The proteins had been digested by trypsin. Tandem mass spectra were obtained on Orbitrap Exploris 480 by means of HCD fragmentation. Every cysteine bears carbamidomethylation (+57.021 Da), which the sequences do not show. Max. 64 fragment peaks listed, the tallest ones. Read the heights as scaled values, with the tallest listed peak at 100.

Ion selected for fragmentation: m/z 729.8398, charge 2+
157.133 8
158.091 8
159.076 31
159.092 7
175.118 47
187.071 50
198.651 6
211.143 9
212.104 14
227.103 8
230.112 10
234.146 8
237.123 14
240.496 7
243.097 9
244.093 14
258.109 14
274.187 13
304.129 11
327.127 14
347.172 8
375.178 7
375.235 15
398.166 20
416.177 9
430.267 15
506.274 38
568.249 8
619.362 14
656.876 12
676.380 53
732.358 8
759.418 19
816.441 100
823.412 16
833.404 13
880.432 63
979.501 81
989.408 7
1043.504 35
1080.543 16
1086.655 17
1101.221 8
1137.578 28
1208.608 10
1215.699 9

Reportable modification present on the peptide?
Yes. On the peptide: oxidation on M8.

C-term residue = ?
The residue is arginine (R).

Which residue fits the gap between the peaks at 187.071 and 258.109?
Gap: 71.038 | Match: alanine (A) | Residue mass: 71.037

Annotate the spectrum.
  175.118 y1 +R
  274.187 y2 +V
  375.235 y3 +T
  506.274 y4 +M
  619.362 y5 +I
  676.380 y6 +G
  823.412 y7 +M[+15.9949]
  880.432 y8 +G
  1043.504 y9 +Y
  187.071 b2 +AD
  258.109 b3 +A
  416.177 b5 +GT
  158.091 y1-NH3
  759.418 y7-CH4SO
  816.441 y8-CH4SO
  979.501 y9-CH4SO
  1080.543 y10-CH4SO
  1137.578 y11-CH4SO
  1208.608 y12-CH4SO
  398.166 b5-H2O
  159.076 a2
  230.112 a3
  244.093 internal DAG

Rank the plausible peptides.
ADAGTYGM[+15.9949]GIMTVR, 99%

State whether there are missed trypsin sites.
None.